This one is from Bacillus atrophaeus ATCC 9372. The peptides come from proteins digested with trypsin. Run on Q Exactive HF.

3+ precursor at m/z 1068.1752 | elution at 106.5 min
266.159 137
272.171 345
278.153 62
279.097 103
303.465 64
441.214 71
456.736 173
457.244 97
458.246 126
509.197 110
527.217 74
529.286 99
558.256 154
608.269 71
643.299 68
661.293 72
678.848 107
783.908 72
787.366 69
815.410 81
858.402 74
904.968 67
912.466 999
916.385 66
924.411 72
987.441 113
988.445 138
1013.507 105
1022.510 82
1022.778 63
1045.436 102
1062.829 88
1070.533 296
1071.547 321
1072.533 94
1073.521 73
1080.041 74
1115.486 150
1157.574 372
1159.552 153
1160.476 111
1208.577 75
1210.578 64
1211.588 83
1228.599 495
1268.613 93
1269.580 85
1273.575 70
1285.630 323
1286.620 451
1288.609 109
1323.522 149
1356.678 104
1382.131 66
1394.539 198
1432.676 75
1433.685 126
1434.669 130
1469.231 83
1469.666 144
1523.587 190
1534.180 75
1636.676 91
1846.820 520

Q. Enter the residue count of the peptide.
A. Residue count: 26.

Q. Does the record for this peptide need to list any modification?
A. None to report.

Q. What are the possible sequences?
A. HKETYQAEQLKPLIEAYDEQMSEYMK
Match confidence: near certain

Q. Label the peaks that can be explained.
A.
266.159 b2
278.153 y2
441.214 y3
558.256 b9++
678.848 b11++
783.908 b13++
787.366 b6
858.402 b7
904.968 b15++
916.385 y7
987.441 b8
988.445 b8 isotope
1013.507 b17-NH3++
1045.436 y8
1070.533 b18-H2O++
1115.486 b9
1160.476 y9
1208.577 y20++
1210.578 b10-H2O
1211.588 b10-NH3
1228.599 b10
1323.522 y10
1356.678 b11
1394.539 y11
1523.587 y12
1636.676 y13
1846.820 y15
Probable second peptide in the scan: YDFTVC[+57.0215]KDGSITGC[+57.0215]YFGASGTPGTQAWPR (3+, m/z 1067.15): y2 272.171, b2 279.097, y3 458.246, y4 529.286, y7 815.410, y8 912.466